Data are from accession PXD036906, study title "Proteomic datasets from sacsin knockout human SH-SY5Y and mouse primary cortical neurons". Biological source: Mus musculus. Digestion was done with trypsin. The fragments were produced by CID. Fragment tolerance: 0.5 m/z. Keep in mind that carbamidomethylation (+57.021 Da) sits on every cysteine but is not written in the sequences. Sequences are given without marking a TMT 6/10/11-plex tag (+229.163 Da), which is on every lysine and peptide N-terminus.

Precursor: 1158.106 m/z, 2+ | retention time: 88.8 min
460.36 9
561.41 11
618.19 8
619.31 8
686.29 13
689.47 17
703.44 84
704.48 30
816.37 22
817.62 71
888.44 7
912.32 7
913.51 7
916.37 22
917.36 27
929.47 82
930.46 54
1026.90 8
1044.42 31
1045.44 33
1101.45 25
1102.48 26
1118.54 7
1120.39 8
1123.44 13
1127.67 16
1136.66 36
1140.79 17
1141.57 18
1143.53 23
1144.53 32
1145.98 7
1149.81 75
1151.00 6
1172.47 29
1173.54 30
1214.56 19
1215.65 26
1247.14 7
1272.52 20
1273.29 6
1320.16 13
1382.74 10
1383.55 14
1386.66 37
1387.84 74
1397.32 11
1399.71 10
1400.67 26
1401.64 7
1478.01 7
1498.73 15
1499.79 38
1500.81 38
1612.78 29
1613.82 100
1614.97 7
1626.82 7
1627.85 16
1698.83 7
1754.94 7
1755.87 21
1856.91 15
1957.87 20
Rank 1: ETTGAQVQVAGDLLPNSTER, probability 0.99
Modified residues: only the fixed ones
Molecular formula: C94[13C]4H164N27[15N]O36
Theoretical neutral mass: 2314.1968 Da
Intensity explained: 44%
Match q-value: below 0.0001
Protein: Poly(rC)-binding protein 4 (Pcbp4, P57724)
Position in protein: 129-148
Taxon: Mus musculus
Observed mass: 2314.197 Da
Assigned peaks: b2 (460.36) | b3 (561.41) | b4 (618.19) | y6-NH3 (686.29) | b5 (689.47) | y6 (703.44) | y6 isotope (704.48) | y7 (816.37) | a7 (888.44) | y8-NH3 (912.32) | b7 (916.37) | y8 (929.47) | y8 isotope (930.46) | y9 or b8 (1044.42) | y10 (1101.45) | b9 (1143.53) | y11 (1172.47) | b10 (1214.56) | b12 (1386.66) | y13 (1399.71) | y14 (1498.73) | b13 (1499.79) | b13 isotope (1500.81) | b14 (1612.78) | y15 (1626.82) | y17 (1754.94)